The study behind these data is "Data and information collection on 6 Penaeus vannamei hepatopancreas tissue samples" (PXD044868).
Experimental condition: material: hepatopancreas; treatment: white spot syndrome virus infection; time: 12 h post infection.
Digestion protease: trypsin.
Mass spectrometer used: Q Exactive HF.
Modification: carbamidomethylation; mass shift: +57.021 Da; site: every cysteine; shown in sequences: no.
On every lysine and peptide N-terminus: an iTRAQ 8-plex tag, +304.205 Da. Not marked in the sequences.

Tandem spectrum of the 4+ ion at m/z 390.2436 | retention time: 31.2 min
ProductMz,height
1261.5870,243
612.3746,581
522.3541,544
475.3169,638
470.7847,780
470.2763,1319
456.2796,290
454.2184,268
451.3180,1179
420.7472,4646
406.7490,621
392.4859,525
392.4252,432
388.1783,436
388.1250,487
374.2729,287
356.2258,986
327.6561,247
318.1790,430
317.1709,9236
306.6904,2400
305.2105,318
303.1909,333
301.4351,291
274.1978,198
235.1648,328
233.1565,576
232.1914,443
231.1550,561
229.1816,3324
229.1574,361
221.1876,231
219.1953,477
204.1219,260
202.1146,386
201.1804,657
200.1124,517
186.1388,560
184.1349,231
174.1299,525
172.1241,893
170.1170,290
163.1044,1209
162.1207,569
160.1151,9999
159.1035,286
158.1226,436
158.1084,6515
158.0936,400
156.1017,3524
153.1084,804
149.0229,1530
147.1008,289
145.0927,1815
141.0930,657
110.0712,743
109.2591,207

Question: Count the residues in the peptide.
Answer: Residues: 9.

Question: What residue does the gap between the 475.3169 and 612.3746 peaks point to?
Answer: The interval measures 137.0577 and matches histidine (H), residue mass 137.0589.

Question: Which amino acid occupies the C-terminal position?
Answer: Residue: lysine (K).

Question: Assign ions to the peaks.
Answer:
- 451.3180: y1 +K
- 522.3541: y2 +A
- 475.3169: b2 +GI
- 612.3746: b3 +H
- 306.6904: b3(2+)
- 356.2258: b4(2+) +V
- 420.7472: b5(2+) +E
- 470.2763: b6(2+) +V
- 110.0712: immonium H
- 305.2105: tag ion

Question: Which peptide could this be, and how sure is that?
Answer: GIHVEVPAK
Conf.: 99%
Not ruled out: none in contention

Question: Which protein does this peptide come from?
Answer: Electron transfer flavoprotein subunit beta (C7M84_007743, A0A3R7R0B0), residues 85 to 93.

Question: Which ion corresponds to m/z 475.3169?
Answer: Assignment for m/z 475.3169: b2, i.e. the first 2 residues (GI), charge 1+.

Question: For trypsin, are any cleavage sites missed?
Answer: There are none.

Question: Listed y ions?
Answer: y1 and y2.